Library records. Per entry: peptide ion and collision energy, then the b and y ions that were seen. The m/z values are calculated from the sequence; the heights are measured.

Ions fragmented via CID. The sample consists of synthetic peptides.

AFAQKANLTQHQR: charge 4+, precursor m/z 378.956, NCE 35
	147.417 : 0.1 y3+++
	152.092 : 0.1 y2++
	175.119 : 0.1 y1+
	219.113 : 7.0 b2+
	261.480 : 0.1 y6+++
	273.655 : 0.1 b5++
	290.150 : 0.5 b3+
	299.495 : 0.1 y7+++
	303.178 : 0.1 y2+
	309.174 : 0.1 b6++
	323.174 : 0.1 y8+++
	335.175 : 0.3 y5++
	365.872 : 0.9 y9+++
	366.195 : 0.9 b7++
	391.717 : 0.2 y6++
	404.216 : 0.1 b11+++
	408.558 : 2.7 y10+++
	418.208 : 0.1 b4+
	422.737 : 0.1 b8++
	432.237 : 100.0 y11+++
	440.236 : 0.2 y3+
	446.902 : 0.1 b12+++
	448.738 : 0.6 y7++
	473.261 : 0.1 b9++
	484.257 : 0.9 y8++
	537.291 : 0.1 b10++
	546.303 : 0.1 b5+
	548.305 : 1.1 y9++
	568.295 : 0.3 y4+
	612.334 : 0.1 y10++
	617.341 : 0.1 b6+
	669.343 : 0.1 y5+
	669.849 : 0.1 b12++
	844.468 : 0.1 b8+

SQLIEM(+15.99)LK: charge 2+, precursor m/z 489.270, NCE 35
	147.113 : 1.4 y1+
	216.098 : 48.3 b2+
	260.197 : 2.4 y2+
	325.183 : 0.2 y5++
	329.182 : 29.5 b3+
	381.725 : 1.6 y6++
	407.232 : 6.0 y3+
	442.266 : 12.1 b4+
	445.754 : 2.9 y7++
	536.275 : 30.0 y4+
	571.309 : 2.6 b5+
	649.359 : 54.8 y5+
	718.344 : 3.3 b6+
	762.443 : 100.0 y6+
	831.428 : 5.8 b7+
	890.502 : 0.1 y7+

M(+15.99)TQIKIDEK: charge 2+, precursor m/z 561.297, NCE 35
	249.090 : 3.5 b2+
	276.155 : 38.2 y2+
	309.668 : 0.1 b5++
	373.226 : 0.4 y6++
	377.149 : 5.3 b3+
	391.182 : 7.2 y3+
	423.723 : 0.2 b7++
	437.256 : 1.4 y7++
	487.779 : 2.2 y8++
	488.244 : 2.2 b8++
	490.233 : 8.3 b4+
	504.266 : 7.6 y4+
	618.328 : 1.4 b5+
	632.361 : 10.8 y5+
	731.412 : 5.6 b6+
	745.445 : 9.5 y6+
	846.439 : 100.0 b7+
	873.504 : 6.4 y7+
	974.552 : 1.8 y8+
	975.482 : 9.0 b8+

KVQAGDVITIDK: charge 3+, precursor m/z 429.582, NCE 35
	147.113 : 5.3 y1+
	178.618 : 0.3 b3++
	188.116 : 0.5 y3++
	214.137 : 0.9 b4++
	228.171 : 3.6 b2+
	238.639 : 11.7 y4++
	242.648 : 3.8 b5++
	262.140 : 3.6 y2+
	295.181 : 27.9 y5++
	300.161 : 6.0 b6++
	344.716 : 11.5 y6++
	349.695 : 37.0 b7++
	356.229 : 5.7 b3+
	375.224 : 17.1 y3+
	402.229 : 7.2 y7++
	406.237 : 51.4 b8++
	427.266 : 0.1 b4+
	430.740 : 0.1 y8++
	456.761 : 24.0 b9++
	466.258 : 4.7 y9++
	476.271 : 100.0 y4+
	484.288 : 3.6 b5+
	513.303 : 4.8 b10++
	530.288 : 4.5 y10++
	579.822 : 8.2 y11++
	589.356 : 58.9 y5+
	599.315 : 35.1 b6+
	688.424 : 3.3 y6+
	698.383 : 48.7 b7+
	803.451 : 1.6 y7+
	811.467 : 4.9 b8+
	860.472 : 0.3 y8+
	912.515 : 0.2 b9+

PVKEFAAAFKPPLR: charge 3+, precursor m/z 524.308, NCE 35
	175.119 : 2.8 y1+
	193.132 : 0.1 y3++
	197.128 : 7.6 b2+
	241.658 : 5.0 y4++
	288.203 : 1.1 y2+
	301.171 : 0.2 b5++
	305.705 : 2.6 y5++
	325.223 : 2.9 b3+
	336.689 : 1.2 b6++
	372.208 : 1.8 b7++
	379.240 : 3.6 y6++
	385.256 : 5.4 y3+
	414.758 : 6.6 y7++
	450.277 : 4.0 y8++
	454.266 : 4.4 b4+
	481.261 : 4.5 b9++
	482.309 : 83.9 y4+
	485.795 : 5.9 y9++
	545.308 : 7.9 b10++
	559.329 : 18.7 y10++
	593.835 : 2.4 b11++
	601.334 : 2.9 b5+
	610.404 : 12.1 y5+
	623.851 : 28.4 y11++
	642.361 : 0.9 b12++
	672.372 : 4.9 b6+
	687.898 : 100.0 y12++
	698.903 : 6.9 b13++
	737.432 : 13.2 y13++
	743.409 : 6.1 b7+
	757.472 : 14.0 y6+
	814.446 : 9.3 b8+
	828.509 : 4.5 y7+
	899.546 : 2.2 y8+
	961.514 : 17.3 b9+
	970.583 : 0.8 y9+
	1089.609 : 1.7 b10+
	1117.652 : 0.9 y10+
	1246.694 : 0.3 y11+
	1283.715 : 0.1 b12+

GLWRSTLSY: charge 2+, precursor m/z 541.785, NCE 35
	171.113 : 2.6 b2+
	182.081 : 37.7 y1+
	257.150 : 1.2 b4++
	269.113 : 65.3 y2+
	351.190 : 0.3 b6++
	357.192 : 2.8 b3+
	382.197 : 8.0 y3+
	407.732 : 4.3 b7++
	451.248 : 48.7 b8++
	456.732 : 25.6 y7++
	483.245 : 4.7 y4+
	513.274 : 76.5 y8++
	513.293 : 76.5 b4+
	570.277 : 10.6 y5+
	600.325 : 3.8 b5+
	701.373 : 18.0 b6+
	726.378 : 7.7 y6+
	814.457 : 100.0 b7+
	901.489 : 80.8 b8+
	912.457 : 17.1 y7+
	1025.542 : 0.3 y8+

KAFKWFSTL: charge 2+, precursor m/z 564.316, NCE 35
	200.139 : 6.6 b2+
	233.150 : 30.3 y2+
	238.155 : 0.6 b4++
	320.182 : 7.9 y3+
	331.195 : 0.6 b5++
	347.208 : 16.4 b3+
	404.729 : 3.9 b6++
	448.245 : 7.8 b7++
	467.250 : 20.0 y4+
	475.303 : 46.2 b4+
	498.769 : 92.3 b8++
	500.269 : 7.8 y8++
	653.329 : 22.7 y5+
	661.382 : 21.8 b5+
	781.424 : 22.0 y6+
	808.450 : 35.6 b6+
	895.482 : 29.0 b7+
	928.493 : 52.0 y7+
	996.530 : 10.7 b8+
	999.530 : 100.0 y8+

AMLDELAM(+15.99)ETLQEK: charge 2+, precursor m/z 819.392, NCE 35
	276.155 : 21.3 y2+
	316.169 : 5.8 b3+
	404.214 : 36.9 y3+
	431.196 : 7.0 b4+
	483.234 : 0.9 y8++
	517.298 : 49.6 y4+
	560.238 : 17.3 b5+
	604.297 : 8.8 y10++
	618.346 : 49.3 y5+
	661.811 : 5.5 y11++
	673.323 : 44.3 b6+
	718.353 : 61.0 y12++
	744.360 : 28.3 b7+
	747.388 : 43.1 y6+
	783.873 : 11.0 y13++
	891.395 : 23.9 b8+
	894.424 : 57.3 y7+
	965.461 : 100.0 y8+
	1020.438 : 40.3 b9+
	1078.545 : 40.4 y9+
	1121.485 : 36.5 b10+
	1207.588 : 18.3 y10+
	1234.569 : 36.0 b11+
	1322.614 : 23.6 y11+
	1362.628 : 42.5 b12+
	1435.698 : 5.7 y12+
	1491.671 : 27.2 b13+
	1566.739 : 0.2 y13+

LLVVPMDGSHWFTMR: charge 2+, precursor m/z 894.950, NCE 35
	306.159 : 0.3 y2+
	326.244 : 10.7 b3+
	407.207 : 1.4 y3+
	425.312 : 4.7 b4+
	511.237 : 0.9 y8++
	522.365 : 0.5 b5+
	525.276 : 0.1 b10++
	554.276 : 4.3 y4+
	568.751 : 1.4 y9++
	618.316 : 0.2 b11++
	634.271 : 3.4 y10++
	653.405 : 0.6 b6+
	682.797 : 75.2 y11++
	732.332 : 29.8 y12++
	740.355 : 6.4 y5+
	742.374 : 0.2 b13++
	768.432 : 4.0 b7+
	781.866 : 11.8 y13++
	825.454 : 1.1 b8+
	838.408 : 3.2 y14++
	877.414 : 8.3 y6+
	912.486 : 0.8 b9+
	964.446 : 1.6 y7+
	1021.467 : 16.0 y8+
	1049.545 : 2.9 b10+
	1136.494 : 5.1 y9+
	1235.624 : 3.0 b11+
	1267.535 : 3.4 y10+
	1364.587 : 100.0 y11+
	1382.693 : 2.1 b12+
	1463.656 : 4.5 y12+
	1483.740 : 0.4 b13+
	1562.724 : 1.7 y13+
	1614.781 : 1.3 b14+

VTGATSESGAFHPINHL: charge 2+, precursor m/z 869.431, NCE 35
	258.145 : 0.5 b3+
	269.161 : 4.5 y2+
	329.182 : 1.6 b4+
	383.204 : 9.0 y3+
	430.230 : 2.4 b5+
	496.288 : 5.5 y4+
	503.267 : 0.5 y9++
	517.262 : 1.2 b6+
	546.783 : 1.3 y10++
	573.265 : 0.6 b12++
	593.341 : 100.0 y5+
	611.304 : 2.4 y11++
	621.791 : 0.9 b13++
	646.304 : 7.0 b7+
	678.333 : 1.1 b14++
	705.344 : 22.9 y13++
	730.399 : 36.6 y6+
	733.336 : 4.1 b8+
	735.355 : 8.7 b15++
	740.863 : 9.3 y14++
	769.373 : 55.3 y15++
	790.358 : 21.2 b9+
	861.395 : 22.0 b10+
	877.468 : 14.6 y7+
	948.505 : 13.4 y8+
	1005.526 : 32.6 y9+
	1008.463 : 11.5 b11+
	1092.558 : 46.2 y10+
	1145.522 : 96.9 b12+
	1221.601 : 13.5 y11+
	1242.575 : 2.3 b13+
	1308.633 : 29.3 y12+
	1355.659 : 15.0 b14+
	1409.681 : 13.6 y13+
	1469.702 : 12.3 b15+
	1480.718 : 0.7 y14+
	1537.739 : 2.8 y15+
	1606.761 : 0.1 b16+
	1638.787 : 0.3 y16+

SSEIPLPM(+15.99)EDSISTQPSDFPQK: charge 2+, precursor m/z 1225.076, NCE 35
	372.224 : 9.1 y3+
	417.198 : 2.7 b4+
	514.251 : 5.6 b5+
	519.293 : 25.2 y4+
	624.317 : 0.3 y11++
	627.335 : 17.1 b6+
	634.320 : 2.7 y5+
	667.833 : 0.1 y12++
	721.352 : 2.0 y6+
	724.388 : 0.8 b7+
	789.868 : 0.6 y14++
	818.404 : 100.0 y7+
	863.385 : 1.1 y15++
	871.423 : 2.7 b8+
	911.912 : 98.3 y16++
	946.463 : 10.1 y8+
	968.454 : 3.1 y17++
	1000.466 : 3.8 b9+
	1047.510 : 13.8 y9+
	1073.522 : 35.1 y19++
	1115.493 : 5.8 b10+
	1134.543 : 55.1 y10+
	1138.044 : 3.7 y20++
	1181.560 : 4.9 y21++
	1202.525 : 5.2 b11+
	1247.627 : 8.5 y11+
	1315.609 : 21.3 b12+
	1334.659 : 21.5 y12+
	1402.641 : 4.8 b13+
	1449.686 : 8.7 y13+
	1503.688 : 7.9 b14+
	1578.728 : 8.7 y14+
	1631.747 : 40.8 b15+
	1725.764 : 1.1 y15+
	1728.800 : 0.9 b16+
	1815.832 : 1.6 b17+
	1822.816 : 79.4 y16+
	1930.859 : 12.5 b18+
	1935.900 : 3.3 y17+